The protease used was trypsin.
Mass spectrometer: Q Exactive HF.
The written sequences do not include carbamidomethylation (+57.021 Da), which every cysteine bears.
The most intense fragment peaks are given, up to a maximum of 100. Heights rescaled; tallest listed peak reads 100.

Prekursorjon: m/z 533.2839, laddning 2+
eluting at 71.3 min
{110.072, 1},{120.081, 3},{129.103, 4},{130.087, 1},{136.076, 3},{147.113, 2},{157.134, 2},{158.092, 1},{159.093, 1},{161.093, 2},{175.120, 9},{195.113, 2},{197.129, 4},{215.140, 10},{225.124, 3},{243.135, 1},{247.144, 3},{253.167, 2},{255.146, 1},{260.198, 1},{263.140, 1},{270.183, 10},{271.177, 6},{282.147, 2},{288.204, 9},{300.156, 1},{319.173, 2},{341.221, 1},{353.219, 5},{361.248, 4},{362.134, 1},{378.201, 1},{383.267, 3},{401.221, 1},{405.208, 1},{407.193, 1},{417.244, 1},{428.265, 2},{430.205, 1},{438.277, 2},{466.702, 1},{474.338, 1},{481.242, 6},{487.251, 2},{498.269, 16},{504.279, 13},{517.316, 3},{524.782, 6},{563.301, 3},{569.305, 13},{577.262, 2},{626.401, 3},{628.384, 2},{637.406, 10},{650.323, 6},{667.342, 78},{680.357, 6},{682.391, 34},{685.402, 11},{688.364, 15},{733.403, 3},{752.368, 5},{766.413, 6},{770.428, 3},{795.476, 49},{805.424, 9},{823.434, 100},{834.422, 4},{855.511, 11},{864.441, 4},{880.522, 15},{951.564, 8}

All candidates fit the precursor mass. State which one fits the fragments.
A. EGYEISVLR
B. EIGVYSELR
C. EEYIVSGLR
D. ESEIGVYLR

B (EIGVYSELR). b and y ion matches: 2 for A, 9 for B, 2 for C and 2 for D.

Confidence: confident, 99%
Marked peaks: y7 (823.43) | y5 (667.34) | y4 (504.28) | a2 (215.14) | internal IGV (270.18) | y1 (175.12) | y2 (288.20) | y7-H2O (805.42) | y6 (766.41) | y2-NH3 (271.18) | imm(Y) (136.08) | b2-H2O (225.12) | y4-NH3 (487.25) | b3-H2O (282.15) | internal GVYS (407.19) | y1-NH3 (158.09) | b3 (300.16) | internal VY (263.14) | y3 (417.24) | b2 (243.14)